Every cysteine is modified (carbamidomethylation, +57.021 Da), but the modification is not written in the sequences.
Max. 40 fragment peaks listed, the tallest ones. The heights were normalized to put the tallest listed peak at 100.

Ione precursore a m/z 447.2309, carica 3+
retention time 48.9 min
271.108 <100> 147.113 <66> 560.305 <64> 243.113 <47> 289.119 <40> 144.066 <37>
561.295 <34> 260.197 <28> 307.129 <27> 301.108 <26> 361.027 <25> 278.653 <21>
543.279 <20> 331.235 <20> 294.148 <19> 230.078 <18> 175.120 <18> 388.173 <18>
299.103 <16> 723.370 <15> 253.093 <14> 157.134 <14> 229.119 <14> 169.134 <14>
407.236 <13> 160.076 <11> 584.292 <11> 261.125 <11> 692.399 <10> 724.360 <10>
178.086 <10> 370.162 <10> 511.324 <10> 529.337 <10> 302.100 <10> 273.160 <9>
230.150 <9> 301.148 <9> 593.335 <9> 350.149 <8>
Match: (+26)-HHSPVYSVIM(ox)K (0.80)
Neutral mass: 1338.671 Da
What each peak is: 147.113 (y1) | 230.150 (y2-CH4SO) | 243.113 (b4 2+) | 294.148 (y2) | 370.162 (b3-H2O) | 388.173 (b3) | 407.236 (y3) | 529.337 (y5-CH4SO) | 584.292 (b5) | 593.335 (y5) | 692.399 (y6-CH4SO)

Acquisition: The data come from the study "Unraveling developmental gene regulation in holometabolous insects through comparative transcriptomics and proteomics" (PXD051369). The material is from Bombyx mori. Conditions of this sample: material: whole animal; time: egg, freshly laid (white); stage: egg. Protease: trypsin. Measured on Orbitrap Exploris 480 (HCD).